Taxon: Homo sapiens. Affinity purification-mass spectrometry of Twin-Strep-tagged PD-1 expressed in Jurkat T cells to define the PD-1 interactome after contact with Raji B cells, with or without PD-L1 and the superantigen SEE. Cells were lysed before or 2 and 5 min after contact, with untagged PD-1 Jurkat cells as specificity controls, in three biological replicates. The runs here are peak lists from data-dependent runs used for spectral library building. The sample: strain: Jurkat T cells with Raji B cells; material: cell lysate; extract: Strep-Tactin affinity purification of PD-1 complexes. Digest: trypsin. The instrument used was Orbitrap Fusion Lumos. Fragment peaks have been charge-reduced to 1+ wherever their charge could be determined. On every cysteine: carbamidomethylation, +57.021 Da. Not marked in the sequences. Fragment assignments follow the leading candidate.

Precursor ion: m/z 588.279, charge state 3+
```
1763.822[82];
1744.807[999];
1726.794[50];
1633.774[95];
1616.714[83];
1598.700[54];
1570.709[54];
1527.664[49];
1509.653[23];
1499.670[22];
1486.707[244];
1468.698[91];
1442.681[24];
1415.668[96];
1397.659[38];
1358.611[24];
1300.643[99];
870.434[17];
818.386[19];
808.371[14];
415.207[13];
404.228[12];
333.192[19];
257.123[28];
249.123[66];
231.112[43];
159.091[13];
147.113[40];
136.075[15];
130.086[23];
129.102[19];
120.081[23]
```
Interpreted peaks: 147.11 is y(1) +K; 1300.64 is y(12); 1415.67 is y(13) +D; 1486.71 is y(14) +A; 1633.77 is y(15) +F; 1616.71 is b(15); 129.10 is y(1)-H2O; 130.09 is y(1)-NH3; 1397.66 is y(13)-H2O; 1468.70 is y(14)-H2O; 1527.66 is b(14)-H2O; 1598.70 is b(15)-H2O; 249.12 is a(2); 120.08 is imm. F
Peptide matches:
1. EFADSLGIPFLETSAK plus a calcium ion in place of two protons (+37.947 Da), site not determined (about even)
Neutral mass: 1761.815 Da